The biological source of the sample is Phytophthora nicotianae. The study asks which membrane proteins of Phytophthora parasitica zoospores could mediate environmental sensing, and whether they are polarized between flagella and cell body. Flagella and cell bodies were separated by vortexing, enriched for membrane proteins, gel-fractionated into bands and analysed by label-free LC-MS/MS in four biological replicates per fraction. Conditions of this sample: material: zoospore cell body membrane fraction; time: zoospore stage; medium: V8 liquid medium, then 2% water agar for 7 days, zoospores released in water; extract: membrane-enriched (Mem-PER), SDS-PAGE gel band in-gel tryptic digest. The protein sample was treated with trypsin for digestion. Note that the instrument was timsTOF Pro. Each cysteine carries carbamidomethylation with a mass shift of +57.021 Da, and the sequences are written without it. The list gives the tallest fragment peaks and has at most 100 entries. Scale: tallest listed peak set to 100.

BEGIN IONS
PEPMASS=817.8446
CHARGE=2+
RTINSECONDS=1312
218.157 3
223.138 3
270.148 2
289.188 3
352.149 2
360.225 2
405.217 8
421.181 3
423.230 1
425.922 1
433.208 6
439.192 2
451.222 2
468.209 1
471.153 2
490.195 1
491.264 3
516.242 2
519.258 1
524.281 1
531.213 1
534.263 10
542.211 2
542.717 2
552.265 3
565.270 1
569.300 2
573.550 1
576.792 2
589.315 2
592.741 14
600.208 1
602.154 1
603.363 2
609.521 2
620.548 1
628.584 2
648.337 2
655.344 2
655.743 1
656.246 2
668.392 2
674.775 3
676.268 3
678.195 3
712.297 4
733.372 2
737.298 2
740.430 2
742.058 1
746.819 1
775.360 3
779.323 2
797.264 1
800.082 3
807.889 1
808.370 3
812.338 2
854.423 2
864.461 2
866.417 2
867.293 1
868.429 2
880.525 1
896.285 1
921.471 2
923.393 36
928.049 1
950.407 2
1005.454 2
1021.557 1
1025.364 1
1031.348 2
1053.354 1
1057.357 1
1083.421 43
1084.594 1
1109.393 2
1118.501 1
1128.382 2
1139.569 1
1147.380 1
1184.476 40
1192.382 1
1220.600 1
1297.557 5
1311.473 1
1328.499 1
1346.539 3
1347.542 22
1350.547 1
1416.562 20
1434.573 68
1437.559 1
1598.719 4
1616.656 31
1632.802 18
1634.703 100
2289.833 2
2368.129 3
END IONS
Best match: SISYTCGN[-17.0265]DYMAAAK
Chance of being right: 0.70
Other contenders: anything else, 0.30
Fragment assignments: 289.188 -> y3 | 360.225 -> y4 | 491.264 -> y5 | 923.393 -> y9 | 1083.421 -> y10 | 542.211 -> y10 2+ | 1184.476 -> y11 | 592.741 -> y11 2+ | 1347.542 -> y12 | 1434.573 -> y13 | 451.222 -> b4 | 552.265 -> b5 | 712.297 -> b6 | 1416.562 -> y13-H2O | 270.148 -> b3-H2O | 433.208 -> b4-H2O | 534.263 -> b5-H2O | 1328.499 -> b12-H2O | 352.149 -> int. SYT